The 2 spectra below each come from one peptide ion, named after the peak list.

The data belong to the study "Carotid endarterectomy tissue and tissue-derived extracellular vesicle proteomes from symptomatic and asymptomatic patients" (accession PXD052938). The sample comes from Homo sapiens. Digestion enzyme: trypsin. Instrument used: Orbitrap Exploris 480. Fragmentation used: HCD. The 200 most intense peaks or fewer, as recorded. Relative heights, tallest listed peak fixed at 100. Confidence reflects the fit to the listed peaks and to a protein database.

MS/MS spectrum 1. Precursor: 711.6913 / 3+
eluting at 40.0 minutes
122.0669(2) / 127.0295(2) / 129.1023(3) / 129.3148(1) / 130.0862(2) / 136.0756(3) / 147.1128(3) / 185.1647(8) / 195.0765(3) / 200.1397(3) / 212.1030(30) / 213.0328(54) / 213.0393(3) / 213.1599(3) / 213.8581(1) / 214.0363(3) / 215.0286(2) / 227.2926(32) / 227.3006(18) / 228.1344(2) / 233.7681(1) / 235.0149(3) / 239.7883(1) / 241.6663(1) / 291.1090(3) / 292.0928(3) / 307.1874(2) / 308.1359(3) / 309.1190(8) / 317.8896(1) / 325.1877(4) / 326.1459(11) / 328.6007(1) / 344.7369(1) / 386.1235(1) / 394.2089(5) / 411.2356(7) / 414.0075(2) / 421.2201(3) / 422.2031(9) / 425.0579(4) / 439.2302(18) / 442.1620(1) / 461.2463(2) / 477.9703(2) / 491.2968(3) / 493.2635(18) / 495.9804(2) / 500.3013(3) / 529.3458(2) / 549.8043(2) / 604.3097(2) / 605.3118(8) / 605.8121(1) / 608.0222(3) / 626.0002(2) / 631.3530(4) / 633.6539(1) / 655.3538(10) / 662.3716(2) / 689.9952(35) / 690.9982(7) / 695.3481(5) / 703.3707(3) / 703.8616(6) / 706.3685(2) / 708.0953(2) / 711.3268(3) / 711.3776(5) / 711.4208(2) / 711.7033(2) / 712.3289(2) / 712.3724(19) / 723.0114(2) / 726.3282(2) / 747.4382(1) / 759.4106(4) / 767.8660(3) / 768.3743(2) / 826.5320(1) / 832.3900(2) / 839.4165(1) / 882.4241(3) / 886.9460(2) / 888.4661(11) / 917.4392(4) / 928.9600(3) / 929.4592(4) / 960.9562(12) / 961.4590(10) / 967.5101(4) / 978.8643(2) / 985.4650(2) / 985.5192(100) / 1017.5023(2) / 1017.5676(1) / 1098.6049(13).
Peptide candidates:
1. VLSAVEDRM(ox)DELGAGIAQSR (90%)
Source protein: E3 ubiquitin-protein ligase TRIM47 (TRIM47, Q96LD4)
Residues: 231-250
Observed mass: 2132.052 Da
Fragment assignments: 185.1647 a2, 213.1599 b2, 461.2463 y4, 631.3530 y6, 759.4106 y8, 767.8660 y14^2+, 768.3743 y14^2+ isotope, 832.3900 y15^2+, 917.4392 y17^2+, 928.9600 y18-CH4SO^2+, 929.4592 y18-CH4SO^2+ isotope, 960.9562 y18^2+, 961.4590 y18^2+ isotope, 1017.5023 b9
Apparently also in the isolation window: NPNLPPETVDSLK, 2+, precursor 712.37. Ions: 147.1128 y1, 212.1030 b2, 326.1459 b3, 439.2302 b4, 662.3716 y6, 888.4661 y8, 985.5192 y9, 1098.6049 y10

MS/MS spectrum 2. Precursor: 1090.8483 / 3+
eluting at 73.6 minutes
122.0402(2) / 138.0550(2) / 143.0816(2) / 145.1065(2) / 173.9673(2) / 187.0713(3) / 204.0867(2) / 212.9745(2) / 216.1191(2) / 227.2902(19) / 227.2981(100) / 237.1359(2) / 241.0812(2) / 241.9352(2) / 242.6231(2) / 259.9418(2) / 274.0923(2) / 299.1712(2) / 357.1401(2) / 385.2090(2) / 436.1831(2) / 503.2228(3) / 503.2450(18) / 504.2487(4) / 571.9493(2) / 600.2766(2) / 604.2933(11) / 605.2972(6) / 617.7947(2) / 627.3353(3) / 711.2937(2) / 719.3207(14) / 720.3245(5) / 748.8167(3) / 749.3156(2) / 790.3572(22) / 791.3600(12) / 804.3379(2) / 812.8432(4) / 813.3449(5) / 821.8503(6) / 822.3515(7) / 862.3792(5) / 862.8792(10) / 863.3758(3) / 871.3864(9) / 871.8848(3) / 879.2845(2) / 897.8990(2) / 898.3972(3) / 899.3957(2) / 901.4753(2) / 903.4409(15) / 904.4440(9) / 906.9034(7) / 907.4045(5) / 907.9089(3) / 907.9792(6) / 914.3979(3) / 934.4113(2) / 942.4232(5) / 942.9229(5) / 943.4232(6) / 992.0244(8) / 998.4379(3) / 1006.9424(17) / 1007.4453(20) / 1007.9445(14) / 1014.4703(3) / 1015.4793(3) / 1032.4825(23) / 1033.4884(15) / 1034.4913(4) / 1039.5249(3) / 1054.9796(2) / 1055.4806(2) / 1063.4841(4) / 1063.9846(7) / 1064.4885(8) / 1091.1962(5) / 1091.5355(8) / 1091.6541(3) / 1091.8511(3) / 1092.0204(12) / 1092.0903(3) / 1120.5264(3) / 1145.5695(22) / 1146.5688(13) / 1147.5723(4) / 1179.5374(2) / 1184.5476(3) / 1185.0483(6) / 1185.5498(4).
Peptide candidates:
1. EEGGENLDQAREDAQVAAEILEIADTPSGDK (90%)
Source protein: Annexin A6 (ANXA6, P08133)
Residues: 510-540
Observed mass: 3269.523 Da
Fragment assignments: 143.0816 AA internal, 187.0713 EG internal, 241.0812 b2-H2O, 299.1712 AQV internal, 357.1401 PSGD internal, 385.2090 AAEI internal, 503.2450 y5, 504.2487 y5 isotope, 604.2933 y6, 605.2972 y6 isotope, 711.2937 b7-H2O, 719.3207 y7, 720.3245 y7 isotope, 748.8167 b14-H2O^2+, 749.3156 b14-H2O^2+ isotope, 790.3572 y8, 791.3600 y8 isotope, 812.8432 b15-H2O^2+, 813.3449 b15-H2O^2+ isotope, 821.8503 b15^2+, 822.3515 b15^2+ isotope, 862.3792 b16-H2O^2+, 862.8792 b16-NH3^2+, 863.3758 b16-NH3^2+ isotope, 871.3864 b16^2+, 871.8848 b16^2+ isotope, 897.8990 b17-H2O^2+, 898.3972 b17-H2O^2+ isotope, 903.4409 y9, 904.4440 y9 isotope, 906.9034 b17^2+, 907.4045 b17^2+ isotope, 907.9089 b17^2+ 2nd isotope, 942.4232 b18^2+, 942.9229 b18^2+ isotope, 943.4232 b18^2+ 2nd isotope, 998.4379 b19-NH3^2+, 1006.9424 b19^2+, 1007.4453 b19^2+ isotope, 1007.9445 b19^2+ 2nd isotope, 1014.4703 y10-H2O, 1015.4793 y10-H2O isotope, 1032.4825 y10, 1033.4884 y10 isotope, 1034.4913 y10 2nd isotope, 1054.9796 b20-NH3^2+, 1055.4806 b20-NH3^2+ isotope, 1063.4841 b20^2+, 1063.9846 b20^2+ isotope, 1064.4885 b20^2+ 2nd isotope, 1145.5695 y11, 1146.5688 y11 isotope, 1147.5723 y11 2nd isotope, 1184.5476 b22^2+, 1185.0483 b22^2+ isotope, 1185.5498 b22^2+ 2nd isotope